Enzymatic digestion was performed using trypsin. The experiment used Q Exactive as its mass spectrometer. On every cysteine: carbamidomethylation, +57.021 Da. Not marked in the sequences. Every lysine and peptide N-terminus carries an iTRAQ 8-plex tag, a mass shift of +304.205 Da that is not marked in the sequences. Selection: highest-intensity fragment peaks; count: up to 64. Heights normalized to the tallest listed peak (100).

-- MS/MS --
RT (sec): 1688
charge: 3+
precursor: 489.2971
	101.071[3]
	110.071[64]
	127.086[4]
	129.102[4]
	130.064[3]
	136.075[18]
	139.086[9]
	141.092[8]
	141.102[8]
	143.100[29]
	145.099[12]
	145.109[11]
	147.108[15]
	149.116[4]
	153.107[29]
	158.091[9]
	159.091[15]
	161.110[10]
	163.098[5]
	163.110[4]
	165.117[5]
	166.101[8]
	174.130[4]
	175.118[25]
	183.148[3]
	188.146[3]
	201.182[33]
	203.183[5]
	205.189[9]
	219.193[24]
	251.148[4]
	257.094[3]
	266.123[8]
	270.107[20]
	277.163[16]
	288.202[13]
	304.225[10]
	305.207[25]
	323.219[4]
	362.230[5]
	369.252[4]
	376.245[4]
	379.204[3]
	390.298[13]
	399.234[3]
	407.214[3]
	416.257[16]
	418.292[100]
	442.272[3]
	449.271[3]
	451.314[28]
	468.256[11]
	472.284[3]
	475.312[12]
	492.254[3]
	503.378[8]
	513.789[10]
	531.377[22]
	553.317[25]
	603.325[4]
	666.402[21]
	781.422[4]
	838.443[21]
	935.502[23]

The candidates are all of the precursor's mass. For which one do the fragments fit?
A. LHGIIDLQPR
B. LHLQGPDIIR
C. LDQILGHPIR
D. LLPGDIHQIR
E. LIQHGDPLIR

Best fit: D

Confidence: very strong
Identified fragments:
101.071: imm Q
110.071: imm H
158.091: y1-NH3
175.118: y1
251.148: int(IH)
266.123: int(HQ)
270.107: int(PGD)
277.163: y4²⁺
288.202: y2
379.204: int(IHQ)
390.298: a1
399.234: y3-NH3
416.257: y3
418.292: b1
468.256: y8²⁺
503.378: a2
531.377: b2
553.317: y4
666.402: y5
781.422: y6
838.443: y7
935.502: y8